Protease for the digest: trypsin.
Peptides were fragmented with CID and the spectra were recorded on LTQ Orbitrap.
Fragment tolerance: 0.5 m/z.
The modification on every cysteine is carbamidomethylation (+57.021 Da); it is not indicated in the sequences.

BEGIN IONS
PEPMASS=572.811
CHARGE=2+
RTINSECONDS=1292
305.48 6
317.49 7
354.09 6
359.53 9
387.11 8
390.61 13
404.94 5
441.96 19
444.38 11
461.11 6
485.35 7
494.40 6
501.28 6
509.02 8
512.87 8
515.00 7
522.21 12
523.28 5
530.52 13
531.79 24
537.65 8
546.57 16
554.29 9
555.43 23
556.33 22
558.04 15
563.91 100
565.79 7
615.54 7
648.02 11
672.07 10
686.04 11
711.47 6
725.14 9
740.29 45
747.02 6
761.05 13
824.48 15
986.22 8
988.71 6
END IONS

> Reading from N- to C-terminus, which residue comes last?
Arginine [R].

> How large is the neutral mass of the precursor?
Subtract 1.00728 from the m/z and multiply the result by 2: 1143.607 Da.

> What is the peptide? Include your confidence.
VGTM(+15.99)PLQNLR [98%]

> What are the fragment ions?
387.11 b4-H2O, 444.38 y7^2+, 530.52 y4, 563.91 precursor-H2O^2+, 615.54 b6, 740.29 y6, 988.71 y8